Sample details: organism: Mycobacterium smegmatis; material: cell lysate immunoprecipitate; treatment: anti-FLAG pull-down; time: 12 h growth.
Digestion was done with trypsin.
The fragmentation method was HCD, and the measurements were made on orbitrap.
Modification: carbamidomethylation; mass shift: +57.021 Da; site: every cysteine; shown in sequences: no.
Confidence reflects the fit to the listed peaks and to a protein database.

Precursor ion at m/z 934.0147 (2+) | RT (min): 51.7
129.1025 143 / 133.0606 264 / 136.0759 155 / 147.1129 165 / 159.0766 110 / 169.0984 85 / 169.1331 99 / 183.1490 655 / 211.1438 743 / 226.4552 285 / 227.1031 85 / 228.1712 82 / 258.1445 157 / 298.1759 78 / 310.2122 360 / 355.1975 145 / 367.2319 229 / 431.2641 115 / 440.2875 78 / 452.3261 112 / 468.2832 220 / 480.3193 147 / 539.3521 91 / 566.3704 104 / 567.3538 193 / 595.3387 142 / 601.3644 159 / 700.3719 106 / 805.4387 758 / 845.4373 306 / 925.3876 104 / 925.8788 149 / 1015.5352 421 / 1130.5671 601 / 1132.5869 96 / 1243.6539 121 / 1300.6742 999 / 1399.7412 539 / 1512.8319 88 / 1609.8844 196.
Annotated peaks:
  129.1025 y1-H2O
  147.1129 y1
  159.0766 b2
  183.1490 int PI-CO
  211.1438 int PI
  228.1712 y2-H2O
  258.1445 b3
  310.2122 int VPI
  355.1975 b4
  367.2319 int GVPI
  431.2641 y4
  440.2875 a5
  468.2832 b5
  480.3193 int PIVGI
  539.3521 a6
  567.3538 b6
  601.3644 y6
  700.3719 y14++
  805.4387 y16++
  845.4373 y8
  1015.5352 y10
  1130.5671 y11
  1243.6539 y12
  1300.6742 y13
  1399.7412 y14
  1512.8319 y15
  1609.8844 y16
Peptide call: TGVPIVGIDGIEDGLNAVK - 0.99
Modifications: none; Chemical formula: C82H139N21O28; Calculated monoisotopic mass: 1866.0098 Da; Error: +2.7 ppm; Share of listed intensity explained: 82%; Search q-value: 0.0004; Neutral mass: 1866.015 Da